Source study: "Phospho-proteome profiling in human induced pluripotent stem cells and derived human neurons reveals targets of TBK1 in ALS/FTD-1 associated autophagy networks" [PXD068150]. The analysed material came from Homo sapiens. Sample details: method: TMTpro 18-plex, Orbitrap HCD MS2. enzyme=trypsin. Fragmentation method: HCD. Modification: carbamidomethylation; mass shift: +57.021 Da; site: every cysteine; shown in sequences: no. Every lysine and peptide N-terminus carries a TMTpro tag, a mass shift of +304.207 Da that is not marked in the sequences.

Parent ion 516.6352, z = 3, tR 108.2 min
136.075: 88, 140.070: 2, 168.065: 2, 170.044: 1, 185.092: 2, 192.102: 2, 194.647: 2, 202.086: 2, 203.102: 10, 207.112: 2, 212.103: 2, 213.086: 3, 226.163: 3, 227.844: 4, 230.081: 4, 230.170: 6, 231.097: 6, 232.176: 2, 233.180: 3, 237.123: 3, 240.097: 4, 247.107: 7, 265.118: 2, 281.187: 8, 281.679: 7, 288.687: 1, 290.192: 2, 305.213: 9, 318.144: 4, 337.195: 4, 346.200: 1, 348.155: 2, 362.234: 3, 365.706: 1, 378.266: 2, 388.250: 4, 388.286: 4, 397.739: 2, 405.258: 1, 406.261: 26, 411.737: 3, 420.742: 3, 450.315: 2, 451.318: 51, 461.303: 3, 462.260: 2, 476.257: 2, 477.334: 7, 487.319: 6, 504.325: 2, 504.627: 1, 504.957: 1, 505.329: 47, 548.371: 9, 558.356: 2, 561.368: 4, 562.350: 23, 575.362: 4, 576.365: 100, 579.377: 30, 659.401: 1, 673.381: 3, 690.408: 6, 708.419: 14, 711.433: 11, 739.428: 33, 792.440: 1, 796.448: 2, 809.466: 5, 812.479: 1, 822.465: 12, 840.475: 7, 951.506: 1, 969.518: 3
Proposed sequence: TVAYTEQK (almost certain)
PTMs: only the fixed ones; Chemical formula: C57[13C]14H116N12[15N]4O21; Precursor mass error: -0.9 ppm; Explained intensity: 84%; Bond coverage: 7 of 7; From protein: Protein disulfide-isomerase A3 (PDIA3, P30101); Location: 219-226; Taxon: Homo sapiens; Residues the ladder does not order: none
Identified fragments:
451.32 y1
226.16 y1++
579.38 y2
290.19 y2++
708.42 y3
809.47 y4
406.26 b1
505.33 b2
576.37 b3
739.43 b4
840.48 b5
969.52 b6
561.37 y2-H2O
562.35 y2-NH3
281.68 y2-NH3++
690.41 y3-H2O
346.20 y3-NH3++
792.44 y4-NH3
487.32 b2-H2O
558.36 b3-H2O
822.47 b5-H2O
951.51 b6-H2O
378.27 a1
477.33 a2
548.37 a3
711.43 a4
812.48 a5
203.10 internal TE-CO
213.09 internal TE-H2O
231.10 internal TE
237.12 internal YT-CO
247.11 internal YT-H2O
265.12 internal YT
136.08 imm Y
305.21 cleaved tag